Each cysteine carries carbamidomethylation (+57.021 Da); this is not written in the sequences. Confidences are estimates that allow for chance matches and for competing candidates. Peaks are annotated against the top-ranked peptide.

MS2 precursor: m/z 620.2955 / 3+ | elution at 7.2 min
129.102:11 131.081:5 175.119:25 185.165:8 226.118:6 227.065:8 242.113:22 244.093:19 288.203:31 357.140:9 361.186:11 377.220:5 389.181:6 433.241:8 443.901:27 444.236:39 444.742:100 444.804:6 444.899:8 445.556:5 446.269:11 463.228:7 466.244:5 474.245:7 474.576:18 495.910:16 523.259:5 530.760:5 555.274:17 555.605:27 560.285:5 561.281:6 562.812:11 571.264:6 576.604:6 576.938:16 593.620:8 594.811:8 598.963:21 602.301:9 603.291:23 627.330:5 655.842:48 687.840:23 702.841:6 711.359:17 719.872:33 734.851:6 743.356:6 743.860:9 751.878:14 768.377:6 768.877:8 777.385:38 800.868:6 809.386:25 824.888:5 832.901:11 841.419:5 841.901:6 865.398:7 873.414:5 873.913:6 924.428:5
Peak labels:
175.12,y1
288.20,y2
466.24,y7²⁺
530.76,y8²⁺
594.81,y9²⁺
687.84,y11²⁺
751.88,y12²⁺
809.39,y13²⁺
873.41,y14²⁺
242.11,b2
357.14,b3
562.81,y9-CH4SO²⁺
655.84,y11-CH4SO²⁺
719.87,y12-CH4SO²⁺
743.36,y12-NH3²⁺
777.39,y13-CH4SO²⁺
800.87,y13-NH3²⁺
841.42,y14-CH4SO²⁺
598.96,precursor-CH4SO³⁺
743.86,y12-NH3²⁺ isotope
873.91,y14²⁺ isotope
Best match: (+42.01)-AQDQGEKENPM(+15.99)RELR - confident
PTMs: acetylation on the N-terminus and oxidation on M11
Theoretical neutral mass: 1857.8639 Da
Precursor error: +0.4 ppm
Bond coverage: 9 of 14
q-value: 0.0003
Protein's organism: Homo sapiens
Observed mass: 1857.865 Da

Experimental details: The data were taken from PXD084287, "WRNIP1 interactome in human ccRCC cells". Sample: Homo sapiens. The sample: strain: 786-O; material: cell lysate immunoprecipitate; health: clear cell renal cell carcinoma; treatment: MG132; time: 6 h; extract: anti-WRNIP1 immunoprecipitation. Protease used: trypsin. The instrument in this experiment was Q Exactive HF; ions were fragmented by HCD.